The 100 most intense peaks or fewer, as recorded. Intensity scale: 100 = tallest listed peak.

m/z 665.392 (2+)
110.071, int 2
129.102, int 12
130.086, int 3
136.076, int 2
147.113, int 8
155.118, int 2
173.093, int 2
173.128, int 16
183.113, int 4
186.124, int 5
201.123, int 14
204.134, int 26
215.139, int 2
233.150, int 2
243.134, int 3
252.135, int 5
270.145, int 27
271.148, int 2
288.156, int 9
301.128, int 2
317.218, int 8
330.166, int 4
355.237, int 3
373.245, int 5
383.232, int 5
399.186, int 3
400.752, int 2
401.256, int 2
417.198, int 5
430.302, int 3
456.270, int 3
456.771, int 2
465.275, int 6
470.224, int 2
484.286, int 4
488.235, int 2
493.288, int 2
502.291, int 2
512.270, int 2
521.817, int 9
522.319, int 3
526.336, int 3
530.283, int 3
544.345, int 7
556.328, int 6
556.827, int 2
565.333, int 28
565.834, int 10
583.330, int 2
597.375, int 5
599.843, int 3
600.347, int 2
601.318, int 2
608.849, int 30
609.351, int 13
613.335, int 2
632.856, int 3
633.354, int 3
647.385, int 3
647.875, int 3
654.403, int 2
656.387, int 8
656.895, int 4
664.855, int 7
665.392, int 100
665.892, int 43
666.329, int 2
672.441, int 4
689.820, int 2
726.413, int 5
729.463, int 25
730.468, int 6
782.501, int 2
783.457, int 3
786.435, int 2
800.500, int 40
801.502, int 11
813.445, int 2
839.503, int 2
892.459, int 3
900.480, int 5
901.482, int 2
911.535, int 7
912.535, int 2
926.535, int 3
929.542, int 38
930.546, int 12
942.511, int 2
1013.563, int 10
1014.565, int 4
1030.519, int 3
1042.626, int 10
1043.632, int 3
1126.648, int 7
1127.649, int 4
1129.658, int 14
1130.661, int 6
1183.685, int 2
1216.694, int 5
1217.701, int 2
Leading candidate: LSSLEAGKNLLGK [99%]
Mods: none
Theoretical neutral mass: 1328.7664 Da
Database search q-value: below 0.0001
Precursor neutral mass: 1328.769 Da
Order not shown by the fragments: none
Fragment matches: 129.102 (y1-H2O) | 130.086 (y1-NH3) | 147.113 (y1) | 173.128 (a2) | 183.113 (b2-H2O) | 186.124 (y2-H2O) | 201.123 (b2) | 204.134 (y2) | 215.139 (int(LE-CO)) | 243.134 (int(LE)) | 270.145 (b3-H2O) | 271.148 (b3-H2O+i) | 288.156 (b3) | 317.218 (y3) | 330.166 (int(SLE)) | 383.232 (b4-H2O) | 400.752 (y8^2) | 401.256 (y8^2+i) | 417.198 (int(SSLE)) | 430.302 (y4) | 456.270 (y9-H2O^2) | 456.771 (y9-H2O^2+i) | 465.275 (y9^2) | 502.291 (a5) | 512.270 (b5-H2O) | 521.817 (y10^2) | 522.319 (y10^2+i) | 530.283 (b5) | 544.345 (y5) | 556.328 (y11-H2O^2) | 556.827 (y11-H2O^2+i) | 565.333 (y11^2) | 565.834 (y11^2+i) | 583.330 (b12-H2O^2) | 599.843 (y12-H2O^2) | 600.347 (y12-H2O^2+i) | 601.318 (b6) | 608.849 (y12^2) | 609.351 (y12^2+i) | 656.387 (parent-H2O^2) | 665.392 (parent^2) | 665.892 (parent^2+i) | 672.441 (y6) | 729.463 (y7) | 730.468 (y7+i) | 786.435 (b8) | 800.500 (y8) | 801.502 (y8+i) | 900.480 (b9) | 901.482 (b9+i) | 911.535 (y9-H2O) | 912.535 (y9-H2O+i) | 929.542 (y9) | 930.546 (y9+i) | 1013.563 (b10) | 1014.565 (b10+i) | 1042.626 (y10) | 1043.632 (y10+i) | 1126.648 (b11) | 1127.649 (b11+i) | 1129.658 (y11) | 1130.661 (y11+i) | 1216.694 (y12) | 1217.701 (y12+i)

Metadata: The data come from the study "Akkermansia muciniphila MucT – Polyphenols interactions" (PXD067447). Sample organism: Akkermansia muciniphila ATCC BAA-835. Sample details: strain: MucT (ATCC BAA-835); material: cells; medium: basal medium; treatment: vehicle control; time: 12 h. The proteins had been digested by trypsin. Acquired on Orbitrap Exploris 480 with HCD.